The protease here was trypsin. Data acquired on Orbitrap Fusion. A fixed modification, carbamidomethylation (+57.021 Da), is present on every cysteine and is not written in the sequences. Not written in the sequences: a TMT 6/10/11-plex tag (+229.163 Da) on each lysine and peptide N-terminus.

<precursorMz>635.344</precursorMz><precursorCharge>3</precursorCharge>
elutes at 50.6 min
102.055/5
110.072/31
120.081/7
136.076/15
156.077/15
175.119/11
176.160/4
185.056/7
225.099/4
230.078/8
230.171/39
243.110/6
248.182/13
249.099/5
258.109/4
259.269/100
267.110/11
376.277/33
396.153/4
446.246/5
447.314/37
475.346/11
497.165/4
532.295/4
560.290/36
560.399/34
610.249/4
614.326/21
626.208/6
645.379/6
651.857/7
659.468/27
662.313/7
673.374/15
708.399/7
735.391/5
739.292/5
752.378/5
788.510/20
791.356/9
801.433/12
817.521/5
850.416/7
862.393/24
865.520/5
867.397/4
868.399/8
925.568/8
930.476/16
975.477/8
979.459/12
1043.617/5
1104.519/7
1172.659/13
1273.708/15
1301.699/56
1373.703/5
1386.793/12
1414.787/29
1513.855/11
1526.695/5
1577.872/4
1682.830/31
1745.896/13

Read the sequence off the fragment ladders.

The precursor sits at m/z 635.344 with charge 3+, so the neutral mass is 1903.010 Da.

y ladder, starting at 19.018 for water plus a proton, read from the C-terminus:
y1 376.277: +357.259 = K(+229.16)
y2 447.314: +71.037 = A
y3 560.399: +113.085 = L/I
y4 659.468: +99.069 = V
y5 788.510: +129.042 = E
y6 925.568: +137.058 = H
Taking the last y ion from MH+ leaves 978.45 = unidentified residues

We read the b series from the N-terminus, starting from a proton (1.007):
b? 735.391: +734.384 = unidentified residues
b? 850.416: +115.025 = D
b? 979.459: +129.043 = E

Combined: [gap 734.384]DEHEVLAK. These steps give only the mass of each gap. Any L could be I.

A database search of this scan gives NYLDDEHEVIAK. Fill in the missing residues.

Gap 734.384 -> (+229.16)-NYLD (734.380)
The whole peptide comes to 1903.009 Da, against 1903.010 measured.

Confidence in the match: confident, 99%
Peak assignments:
  376.277 y1+
  447.314 y2+
  560.399 y3+
  659.468 y4+
  788.510 y5+
  925.568 y6+
  735.391 b4+
  850.416 b5+
  979.459 b6+
  396.153 EHE internal
  497.165 DDEH internal
  102.055 imm. E
  110.072 imm. H
  136.076 imm. Y
  230.171 cleaved tag